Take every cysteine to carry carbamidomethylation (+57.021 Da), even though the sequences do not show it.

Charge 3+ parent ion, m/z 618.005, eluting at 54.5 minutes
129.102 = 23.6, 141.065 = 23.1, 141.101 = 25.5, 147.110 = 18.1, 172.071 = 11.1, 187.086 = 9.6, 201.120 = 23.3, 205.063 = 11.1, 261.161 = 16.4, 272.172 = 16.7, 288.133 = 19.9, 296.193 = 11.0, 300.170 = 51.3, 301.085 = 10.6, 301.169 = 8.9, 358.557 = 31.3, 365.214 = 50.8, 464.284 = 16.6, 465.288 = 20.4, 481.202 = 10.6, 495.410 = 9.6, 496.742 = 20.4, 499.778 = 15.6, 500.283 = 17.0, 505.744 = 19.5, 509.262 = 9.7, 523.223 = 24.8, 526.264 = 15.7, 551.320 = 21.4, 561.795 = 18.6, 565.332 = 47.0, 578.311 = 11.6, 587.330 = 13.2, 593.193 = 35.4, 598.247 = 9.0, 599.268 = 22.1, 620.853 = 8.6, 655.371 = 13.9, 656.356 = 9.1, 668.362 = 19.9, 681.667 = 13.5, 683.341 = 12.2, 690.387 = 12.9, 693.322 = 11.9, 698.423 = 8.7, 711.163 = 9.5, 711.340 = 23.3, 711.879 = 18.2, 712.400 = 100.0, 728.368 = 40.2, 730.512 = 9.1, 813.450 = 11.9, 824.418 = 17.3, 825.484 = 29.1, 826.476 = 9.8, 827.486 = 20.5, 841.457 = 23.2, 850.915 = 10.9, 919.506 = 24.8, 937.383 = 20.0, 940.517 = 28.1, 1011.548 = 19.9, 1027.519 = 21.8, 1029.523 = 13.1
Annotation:
y1 +K: 147.110
y3 +FA: 365.214
y4 +V: 464.284
y5 +T: 565.332
y6 +F: 712.400
y7 +I: 825.484
y8 +D: 940.517
y9 +A: 1011.548
b2 +LW: 300.170
b4 +IS: 500.283
b7 +NGG: 728.368
b8 +L: 841.457
b10 +AD: 1027.519
y1-H2O: 129.102
y2-NH3: 201.120
b7-NH3: 711.340
b8-NH3: 824.418
a2: 272.172
int. NG: 172.071
int. IF: 261.161
Peptide call: LWISNGGLADIFTVFAK (0.99)
Modifications: none
Formula: C89H134N20O23
Theoretical neutral mass: 1850.9931 Da
Matched intensity: 46%
Cleavages seen: 11 of 16
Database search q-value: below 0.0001
From protein: Very long-chain specific acyl-CoA dehydrogenase, mitochondrial (ACADVL, P49748)
Position in protein: 248-264
Observed mass: 1850.993 Da
Order taken from the database: L1-W2, I3-S4, N5-G7, F15-A16

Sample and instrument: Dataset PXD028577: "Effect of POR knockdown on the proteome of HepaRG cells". The sample was sourced from Homo sapiens. The sample was digested using trypsin. The instrument in this experiment was 6550 iFunnel Q-TOF LC/MS.